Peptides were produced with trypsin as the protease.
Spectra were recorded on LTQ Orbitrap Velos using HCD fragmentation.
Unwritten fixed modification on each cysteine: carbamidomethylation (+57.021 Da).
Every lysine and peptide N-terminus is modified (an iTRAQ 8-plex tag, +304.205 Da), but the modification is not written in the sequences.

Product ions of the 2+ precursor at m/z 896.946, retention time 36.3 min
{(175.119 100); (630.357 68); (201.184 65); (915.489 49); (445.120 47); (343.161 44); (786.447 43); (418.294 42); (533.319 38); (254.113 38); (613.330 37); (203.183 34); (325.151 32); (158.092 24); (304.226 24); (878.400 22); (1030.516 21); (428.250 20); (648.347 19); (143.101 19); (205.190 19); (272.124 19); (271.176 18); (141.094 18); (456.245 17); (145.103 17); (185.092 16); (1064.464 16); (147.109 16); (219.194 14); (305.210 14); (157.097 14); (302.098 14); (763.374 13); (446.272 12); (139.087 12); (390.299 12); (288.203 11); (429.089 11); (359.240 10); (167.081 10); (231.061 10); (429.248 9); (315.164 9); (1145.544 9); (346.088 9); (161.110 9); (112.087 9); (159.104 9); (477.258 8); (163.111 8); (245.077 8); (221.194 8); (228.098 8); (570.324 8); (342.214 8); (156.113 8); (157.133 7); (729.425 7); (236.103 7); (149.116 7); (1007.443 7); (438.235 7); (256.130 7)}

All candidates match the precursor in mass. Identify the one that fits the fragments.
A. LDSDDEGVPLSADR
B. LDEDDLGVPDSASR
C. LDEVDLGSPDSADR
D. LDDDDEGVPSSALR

The answer is D.

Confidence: confident, 99%
Annotated peaks: 175.119 [y1+], 288.203 [y2+], 359.240 [y3+], 446.272 [y4+], 630.357 [y6+], 729.425 [y7+], 786.447 [y8+], 915.489 [y9+], 1030.516 [y10+], 1145.544 [y11+], 418.294 [b1+], 533.319 [b2+], 648.347 [b3+], 763.374 [b4+], 878.400 [b5+], 1007.443 [b6+], 1064.464 [b7+], 158.092 [y1-NH3+], 271.176 [y2-NH3+], 342.214 [y3-NH3+], 429.248 [y4-NH3+], 613.330 [y6-NH3+], 390.299 [a1+], 157.097 [int(GV)], 167.081 [int(PS-H2O)], 185.092 [int(PS)], 231.061 [int(DD)], 245.077 [int(DE)], 254.113 [int(PSS-H2O)], 272.124 [int(PSS)], 302.098 [int(DEG)], 343.161 [int(PSSA)], 346.088 [int(DDD)], 456.245 [int(PSSAL)], 112.087 [immonium R-NH3], 305.210 [cleaved tag]